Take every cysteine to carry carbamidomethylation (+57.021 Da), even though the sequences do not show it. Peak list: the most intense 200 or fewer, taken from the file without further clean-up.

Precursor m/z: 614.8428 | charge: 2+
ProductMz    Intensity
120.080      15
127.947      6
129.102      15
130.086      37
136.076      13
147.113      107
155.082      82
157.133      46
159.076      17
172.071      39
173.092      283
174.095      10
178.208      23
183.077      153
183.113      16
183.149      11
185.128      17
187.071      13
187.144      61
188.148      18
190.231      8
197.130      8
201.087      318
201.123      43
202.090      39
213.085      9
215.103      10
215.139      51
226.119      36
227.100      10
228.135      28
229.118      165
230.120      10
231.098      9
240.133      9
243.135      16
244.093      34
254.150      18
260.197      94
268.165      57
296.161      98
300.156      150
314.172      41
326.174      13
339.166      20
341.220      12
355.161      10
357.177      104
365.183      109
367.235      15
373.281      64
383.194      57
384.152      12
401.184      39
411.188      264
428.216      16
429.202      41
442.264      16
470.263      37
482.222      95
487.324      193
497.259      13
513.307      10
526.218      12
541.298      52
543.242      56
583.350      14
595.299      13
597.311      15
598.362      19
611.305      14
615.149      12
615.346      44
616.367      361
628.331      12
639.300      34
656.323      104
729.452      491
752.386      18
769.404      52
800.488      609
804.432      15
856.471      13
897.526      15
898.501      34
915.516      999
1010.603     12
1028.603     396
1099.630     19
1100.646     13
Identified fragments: 915.516 (y8+), 800.488 (y7+), 729.452 (y6+), 1028.603 (y9+), 201.087 (b2+), 173.092 (a2+), 411.188 (b4-H2O+), 487.324 (y4+), 229.118 (int LD), 183.077 (b2-H2O+), 300.156 (int ALD), 147.113 (y1+), 357.177 (int LEN), 296.161 (b3-H2O+), 482.222 (b5-H2O+), 260.197 (y2+), 373.281 (y3+), 215.139 (int LE-CO), 157.133 (int AL-CO), 201.123 (int LD-CO), 314.172 (b3+), 429.202 (b4+), 202.090 (b2+ M+1), 130.086 (y1-NH3+), 470.263 (int LENL), 244.093 (int EN), 228.135 (int NL), 339.166 (int LEN-H2O), 1099.630 (y10+), 598.362 (y5-H2O+), 159.076 (int DA-CO), 185.128 (int AL), 243.135 (int LE), 428.216 (int ALEN), 129.102 (y1-H2O+), 187.071 (int DA), 341.220 (int NLL), 230.120 (int LD M+1), 174.095 (a2+ M+1)
Peptide call: EALDALENLLK
Confidence: 0.99
PTMs: none; Elemental formula: C54H93N13O19; Matched intensity: 76%; Source protein: Protein mini spindles isoform X1 (LOC113499822, A0A7E5W6N2); Precursor neutral mass: 1227.671 Da; Order not shown by the fragments: L6-E7

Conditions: The study covers Spodoptera frugiperda and Trichoplusia ni. The sample: strain: High Five; material: cells; extract: tryptic peptides, high pH reversed-phase prefractionated; method: MaxQuant Andromeda peak list, HCD FTMS. Proteins were digested with trypsin. The peak lists were processed by MaxQuant, which moves fragments of known charge to their 1+ m/z.